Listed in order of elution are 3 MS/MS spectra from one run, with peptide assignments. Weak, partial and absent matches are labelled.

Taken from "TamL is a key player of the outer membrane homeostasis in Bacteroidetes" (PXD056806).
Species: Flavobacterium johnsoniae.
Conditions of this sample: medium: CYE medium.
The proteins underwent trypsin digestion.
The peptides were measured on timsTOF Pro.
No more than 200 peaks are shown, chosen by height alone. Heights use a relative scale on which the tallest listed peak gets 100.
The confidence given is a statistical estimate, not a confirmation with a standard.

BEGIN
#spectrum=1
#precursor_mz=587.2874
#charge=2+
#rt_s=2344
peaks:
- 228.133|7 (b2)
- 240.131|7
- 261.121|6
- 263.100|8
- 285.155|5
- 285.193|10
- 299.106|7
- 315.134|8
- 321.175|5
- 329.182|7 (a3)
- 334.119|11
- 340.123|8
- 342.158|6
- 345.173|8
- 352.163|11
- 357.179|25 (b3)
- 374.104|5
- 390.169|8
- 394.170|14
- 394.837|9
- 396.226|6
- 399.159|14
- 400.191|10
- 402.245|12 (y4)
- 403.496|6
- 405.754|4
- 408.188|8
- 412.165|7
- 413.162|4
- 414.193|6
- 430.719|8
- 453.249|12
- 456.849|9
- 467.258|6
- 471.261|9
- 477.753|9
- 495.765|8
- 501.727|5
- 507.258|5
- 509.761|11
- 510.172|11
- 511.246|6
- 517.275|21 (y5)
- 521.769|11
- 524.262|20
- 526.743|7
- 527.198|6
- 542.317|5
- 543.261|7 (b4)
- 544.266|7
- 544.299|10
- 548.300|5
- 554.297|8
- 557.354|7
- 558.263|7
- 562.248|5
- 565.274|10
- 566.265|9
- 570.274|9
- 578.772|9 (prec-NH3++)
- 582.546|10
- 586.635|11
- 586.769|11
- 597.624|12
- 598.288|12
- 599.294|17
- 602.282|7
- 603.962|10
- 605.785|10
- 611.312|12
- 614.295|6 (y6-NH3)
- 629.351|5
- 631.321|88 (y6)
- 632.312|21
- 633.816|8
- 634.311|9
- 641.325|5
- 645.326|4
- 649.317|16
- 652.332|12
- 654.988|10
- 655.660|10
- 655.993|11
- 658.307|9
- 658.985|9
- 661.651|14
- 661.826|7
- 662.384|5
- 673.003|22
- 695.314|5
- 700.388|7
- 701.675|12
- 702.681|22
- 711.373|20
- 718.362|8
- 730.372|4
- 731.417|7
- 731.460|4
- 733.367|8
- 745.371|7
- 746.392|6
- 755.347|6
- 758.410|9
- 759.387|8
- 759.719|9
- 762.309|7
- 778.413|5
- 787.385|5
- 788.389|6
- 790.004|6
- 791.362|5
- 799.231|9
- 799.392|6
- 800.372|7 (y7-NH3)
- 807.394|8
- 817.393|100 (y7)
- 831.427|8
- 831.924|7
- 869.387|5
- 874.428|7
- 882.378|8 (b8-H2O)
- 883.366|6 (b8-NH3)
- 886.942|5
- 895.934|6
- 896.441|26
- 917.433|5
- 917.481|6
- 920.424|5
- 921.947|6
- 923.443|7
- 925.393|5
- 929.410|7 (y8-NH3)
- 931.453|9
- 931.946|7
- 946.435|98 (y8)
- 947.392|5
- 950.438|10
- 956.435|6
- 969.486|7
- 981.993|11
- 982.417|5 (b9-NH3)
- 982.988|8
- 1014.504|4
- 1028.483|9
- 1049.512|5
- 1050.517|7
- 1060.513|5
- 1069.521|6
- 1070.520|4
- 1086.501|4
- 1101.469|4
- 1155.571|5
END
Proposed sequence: NLEWNN[+0.9840]GAVR
Probability correct: 98%
Backbone bonds with an ion: 5 of 9; Observed mass: 1172.560 Da

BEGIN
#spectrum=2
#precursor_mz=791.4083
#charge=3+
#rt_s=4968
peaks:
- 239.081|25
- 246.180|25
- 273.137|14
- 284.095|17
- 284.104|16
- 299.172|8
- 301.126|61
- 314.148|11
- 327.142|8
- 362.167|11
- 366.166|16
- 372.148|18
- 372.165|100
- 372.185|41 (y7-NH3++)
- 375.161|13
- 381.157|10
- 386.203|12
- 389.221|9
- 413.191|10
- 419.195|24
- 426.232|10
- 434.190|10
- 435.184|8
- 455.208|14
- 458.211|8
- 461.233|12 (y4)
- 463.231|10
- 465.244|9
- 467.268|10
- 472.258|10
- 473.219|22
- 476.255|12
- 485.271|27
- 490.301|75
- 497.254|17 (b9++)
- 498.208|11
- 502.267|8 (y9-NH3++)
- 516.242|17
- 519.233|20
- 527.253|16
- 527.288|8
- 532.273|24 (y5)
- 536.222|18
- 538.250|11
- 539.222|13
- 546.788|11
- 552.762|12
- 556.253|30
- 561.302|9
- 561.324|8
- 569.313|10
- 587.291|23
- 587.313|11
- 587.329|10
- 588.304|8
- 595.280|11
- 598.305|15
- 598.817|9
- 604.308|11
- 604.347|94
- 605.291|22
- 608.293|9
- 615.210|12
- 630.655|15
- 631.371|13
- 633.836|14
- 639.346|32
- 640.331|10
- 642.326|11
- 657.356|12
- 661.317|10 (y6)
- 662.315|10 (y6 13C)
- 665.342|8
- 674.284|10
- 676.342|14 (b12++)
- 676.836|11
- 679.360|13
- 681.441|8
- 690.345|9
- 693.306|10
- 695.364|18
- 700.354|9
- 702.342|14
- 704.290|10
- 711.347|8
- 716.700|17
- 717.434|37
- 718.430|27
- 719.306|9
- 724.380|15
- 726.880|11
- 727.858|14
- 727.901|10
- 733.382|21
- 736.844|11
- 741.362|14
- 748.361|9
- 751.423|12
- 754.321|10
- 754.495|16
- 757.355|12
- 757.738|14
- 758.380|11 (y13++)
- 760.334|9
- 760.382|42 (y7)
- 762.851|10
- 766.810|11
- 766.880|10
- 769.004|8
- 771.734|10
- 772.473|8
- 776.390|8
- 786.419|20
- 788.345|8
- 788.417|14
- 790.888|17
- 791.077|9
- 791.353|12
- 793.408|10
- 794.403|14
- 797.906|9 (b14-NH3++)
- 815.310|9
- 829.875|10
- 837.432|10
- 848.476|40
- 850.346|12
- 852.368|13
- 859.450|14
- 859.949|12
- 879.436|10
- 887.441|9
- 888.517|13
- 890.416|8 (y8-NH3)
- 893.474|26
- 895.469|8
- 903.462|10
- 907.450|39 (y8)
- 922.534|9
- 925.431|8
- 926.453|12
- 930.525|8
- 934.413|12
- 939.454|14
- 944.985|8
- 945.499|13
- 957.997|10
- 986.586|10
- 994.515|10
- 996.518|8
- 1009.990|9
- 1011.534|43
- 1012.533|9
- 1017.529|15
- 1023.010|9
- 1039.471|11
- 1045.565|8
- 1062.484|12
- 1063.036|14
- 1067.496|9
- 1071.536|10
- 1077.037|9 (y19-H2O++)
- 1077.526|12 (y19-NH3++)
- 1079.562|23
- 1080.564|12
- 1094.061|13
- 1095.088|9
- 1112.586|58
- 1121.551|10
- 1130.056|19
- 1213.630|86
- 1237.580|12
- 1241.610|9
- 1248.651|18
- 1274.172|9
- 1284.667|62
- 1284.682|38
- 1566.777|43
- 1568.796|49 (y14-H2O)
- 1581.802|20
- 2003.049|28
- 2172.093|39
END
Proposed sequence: ISEEQVVAHMLNIFVEAQEGK at M+1
Probability correct: 60%
Lower-ranked matches: ISEEQVVAHMLN[+0.9840]IFVEAQEGK - 15%
The 1 Da shift has two readings: isotope or deamidation.
Observed mass: 2371.203 Da (M+1 peak)

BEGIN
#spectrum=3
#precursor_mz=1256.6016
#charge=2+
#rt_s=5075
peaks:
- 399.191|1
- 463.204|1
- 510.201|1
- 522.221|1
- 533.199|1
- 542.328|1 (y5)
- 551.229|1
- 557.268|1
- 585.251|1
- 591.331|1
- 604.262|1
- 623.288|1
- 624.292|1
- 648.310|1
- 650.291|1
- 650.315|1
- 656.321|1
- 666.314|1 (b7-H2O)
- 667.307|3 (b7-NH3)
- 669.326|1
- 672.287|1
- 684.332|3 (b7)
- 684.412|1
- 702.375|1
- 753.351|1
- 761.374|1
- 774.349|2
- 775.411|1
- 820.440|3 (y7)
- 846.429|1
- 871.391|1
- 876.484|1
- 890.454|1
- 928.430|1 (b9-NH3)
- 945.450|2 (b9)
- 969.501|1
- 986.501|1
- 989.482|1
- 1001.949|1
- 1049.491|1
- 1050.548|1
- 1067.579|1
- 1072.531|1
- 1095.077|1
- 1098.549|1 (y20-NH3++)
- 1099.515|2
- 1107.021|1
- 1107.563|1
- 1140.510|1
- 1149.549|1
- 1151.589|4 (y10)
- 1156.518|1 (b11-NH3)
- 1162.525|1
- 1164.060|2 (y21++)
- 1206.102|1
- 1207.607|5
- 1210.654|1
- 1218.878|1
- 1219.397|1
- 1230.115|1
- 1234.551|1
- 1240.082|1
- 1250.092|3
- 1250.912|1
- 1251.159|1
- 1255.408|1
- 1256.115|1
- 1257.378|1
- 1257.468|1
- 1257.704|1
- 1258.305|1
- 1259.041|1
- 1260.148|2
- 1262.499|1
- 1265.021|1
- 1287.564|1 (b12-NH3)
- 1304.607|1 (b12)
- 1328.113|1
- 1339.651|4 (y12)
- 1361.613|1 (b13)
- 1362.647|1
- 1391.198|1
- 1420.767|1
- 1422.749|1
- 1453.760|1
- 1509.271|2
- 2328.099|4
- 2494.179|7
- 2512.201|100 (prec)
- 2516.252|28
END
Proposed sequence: NANN[+0.9840]GLVNFDIMGPSFMFNIAPK
Probability correct: 75%
Lower-ranked matches: NAN[+0.9840]NGLVNFDIMGPSFMFNIAPK - 15%
Positional isomers that this scan does not fully resolve.
From protein: Thrombospondin type 3 repeat-containing protein (SAMN05444388_10561, A0A1M5NM96); Residues: 90-112; Taxon: Flavobacterium johnsoniae; Observed mass: 2511.189 Da